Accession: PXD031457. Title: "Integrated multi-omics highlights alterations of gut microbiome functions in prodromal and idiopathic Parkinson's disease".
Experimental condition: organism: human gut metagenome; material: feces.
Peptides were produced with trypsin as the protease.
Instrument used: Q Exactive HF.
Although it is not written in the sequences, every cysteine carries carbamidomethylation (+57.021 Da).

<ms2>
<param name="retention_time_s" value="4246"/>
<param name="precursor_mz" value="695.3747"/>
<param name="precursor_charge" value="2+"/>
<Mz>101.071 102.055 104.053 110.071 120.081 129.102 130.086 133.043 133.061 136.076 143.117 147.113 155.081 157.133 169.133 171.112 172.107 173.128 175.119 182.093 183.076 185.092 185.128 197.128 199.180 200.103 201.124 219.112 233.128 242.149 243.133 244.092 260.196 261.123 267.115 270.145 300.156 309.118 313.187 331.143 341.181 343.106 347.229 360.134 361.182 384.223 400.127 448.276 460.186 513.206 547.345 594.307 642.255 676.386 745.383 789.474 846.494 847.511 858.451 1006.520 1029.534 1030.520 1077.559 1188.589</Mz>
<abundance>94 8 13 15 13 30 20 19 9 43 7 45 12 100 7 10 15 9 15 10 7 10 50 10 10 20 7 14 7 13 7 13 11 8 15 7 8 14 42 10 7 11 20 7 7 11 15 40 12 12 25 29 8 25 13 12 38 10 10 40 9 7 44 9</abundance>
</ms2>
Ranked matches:
#1 ALQACGLEVTSIK (confidence 0.99)
Molecular formula: C59H104N16O20S
Calculated monoisotopic mass: 1388.7334 Da
Precursor error: +1.1 ppm
Matched intensity: 70%
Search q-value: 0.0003
Observed mass: 1388.735 Da
Order not shown by the fragments: A1-L2
Ion assignments:
101.07	Imm-Q
102.06	Imm-E
129.10	y1-H2O
130.09	y1-NH3
133.04	Imm-C(cam)
143.12	GL-CO internal
147.11	y1
157.13	a2
171.11	GL internal
172.11	QA-CO internal
173.13	VT-CO internal
185.13	b2
200.10	QA internal
201.12	VT internal
242.15	LQ internal
243.13	LE internal
260.20	y2
300.16	GLE internal
313.19	b3
331.14	CGL internal
347.23	y3
360.13	QAC internal
384.22	b4
448.28	y4
460.19	CGLE internal
547.35	y5
594.31	y11-H2O++
676.39	y6
789.47	y7
846.49	y8
1006.52	y9
1077.56	y10
1188.59	y11-NH3